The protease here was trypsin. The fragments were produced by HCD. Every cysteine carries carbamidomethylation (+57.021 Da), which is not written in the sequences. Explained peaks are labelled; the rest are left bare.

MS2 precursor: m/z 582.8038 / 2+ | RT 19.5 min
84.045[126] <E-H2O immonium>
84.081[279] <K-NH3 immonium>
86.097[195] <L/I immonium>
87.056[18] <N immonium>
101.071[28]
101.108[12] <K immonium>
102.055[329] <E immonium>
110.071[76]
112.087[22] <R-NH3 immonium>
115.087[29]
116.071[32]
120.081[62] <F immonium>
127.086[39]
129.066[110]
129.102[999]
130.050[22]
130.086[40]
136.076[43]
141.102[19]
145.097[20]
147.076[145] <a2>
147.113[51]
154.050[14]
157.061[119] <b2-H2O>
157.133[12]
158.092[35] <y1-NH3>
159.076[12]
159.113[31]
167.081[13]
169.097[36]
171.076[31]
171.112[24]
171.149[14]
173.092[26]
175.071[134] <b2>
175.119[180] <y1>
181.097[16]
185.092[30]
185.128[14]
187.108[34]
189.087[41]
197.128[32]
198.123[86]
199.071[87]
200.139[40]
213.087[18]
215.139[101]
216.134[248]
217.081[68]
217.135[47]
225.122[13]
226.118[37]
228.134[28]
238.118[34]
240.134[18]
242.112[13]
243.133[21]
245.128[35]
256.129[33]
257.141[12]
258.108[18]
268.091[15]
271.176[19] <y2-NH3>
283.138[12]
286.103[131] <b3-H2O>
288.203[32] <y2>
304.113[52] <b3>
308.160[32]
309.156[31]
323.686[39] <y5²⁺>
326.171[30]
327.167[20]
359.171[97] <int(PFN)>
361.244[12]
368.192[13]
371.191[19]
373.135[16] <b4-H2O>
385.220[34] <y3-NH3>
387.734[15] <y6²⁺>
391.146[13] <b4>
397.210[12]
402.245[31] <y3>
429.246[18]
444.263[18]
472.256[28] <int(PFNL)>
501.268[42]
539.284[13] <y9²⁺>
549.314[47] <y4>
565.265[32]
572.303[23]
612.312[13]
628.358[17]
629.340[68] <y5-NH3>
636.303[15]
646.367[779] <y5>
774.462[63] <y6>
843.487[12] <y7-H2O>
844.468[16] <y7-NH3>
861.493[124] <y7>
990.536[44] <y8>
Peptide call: SSESKPFNLR
Confidence in the match: almost certain, 99%
Also possible: -
Mods: none
Molecular formula: C50H81N15O17
Bond coverage: 9 of 9
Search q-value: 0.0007
Precursor neutral mass: 1163.593 Da
Termini: one end was not made by the enzyme